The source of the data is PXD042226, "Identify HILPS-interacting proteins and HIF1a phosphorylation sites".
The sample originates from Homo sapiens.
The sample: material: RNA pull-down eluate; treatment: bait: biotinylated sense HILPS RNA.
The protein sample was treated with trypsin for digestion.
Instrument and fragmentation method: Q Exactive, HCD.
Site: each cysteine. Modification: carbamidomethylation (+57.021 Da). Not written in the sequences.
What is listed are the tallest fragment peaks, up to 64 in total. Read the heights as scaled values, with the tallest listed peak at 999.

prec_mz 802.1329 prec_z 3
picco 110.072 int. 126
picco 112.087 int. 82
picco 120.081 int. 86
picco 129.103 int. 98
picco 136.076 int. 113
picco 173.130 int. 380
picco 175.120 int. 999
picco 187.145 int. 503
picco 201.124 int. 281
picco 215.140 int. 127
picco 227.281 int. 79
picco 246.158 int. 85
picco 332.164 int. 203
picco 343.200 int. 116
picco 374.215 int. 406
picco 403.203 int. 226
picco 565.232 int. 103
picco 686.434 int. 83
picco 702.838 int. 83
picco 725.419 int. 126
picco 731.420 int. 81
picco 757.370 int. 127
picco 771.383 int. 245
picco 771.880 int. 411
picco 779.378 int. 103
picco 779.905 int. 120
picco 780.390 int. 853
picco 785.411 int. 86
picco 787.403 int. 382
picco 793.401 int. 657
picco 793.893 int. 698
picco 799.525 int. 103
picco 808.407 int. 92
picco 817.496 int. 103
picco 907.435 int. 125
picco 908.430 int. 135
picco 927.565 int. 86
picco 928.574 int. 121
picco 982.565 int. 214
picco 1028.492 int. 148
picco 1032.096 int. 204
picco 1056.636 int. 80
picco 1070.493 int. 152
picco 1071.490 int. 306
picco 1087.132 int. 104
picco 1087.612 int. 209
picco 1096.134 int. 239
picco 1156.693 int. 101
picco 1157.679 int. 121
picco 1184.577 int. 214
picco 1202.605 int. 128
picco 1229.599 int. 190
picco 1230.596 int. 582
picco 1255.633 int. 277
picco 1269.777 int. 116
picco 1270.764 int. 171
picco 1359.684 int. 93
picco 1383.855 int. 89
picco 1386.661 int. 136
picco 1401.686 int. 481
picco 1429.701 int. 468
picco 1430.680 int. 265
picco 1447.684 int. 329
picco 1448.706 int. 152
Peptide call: TIQVENSHLILTGAGALNKVLGR, probable, 90%
Modifications: none
Calculated mass: 2403.3598 Da
Mass error: +7.1 ppm
Explained intensity: 18%
Bond coverage: 9 of 22
Organism: Homo sapiens
Measured neutral mass: 2403.377 Da
Order not fixed by the main ion series: T1-I2, V4-I10, T12-A14, G15-A16, N18-L21
Peaks accounted for:
y1	175.120
a2	187.145
b2	215.140
H immonium	110.072
y13	1269.777
b3	343.200
b21++	1087.132
y7	799.525
y12	1156.693
y9	927.565
y6	686.434
R-NH3 immonium	112.087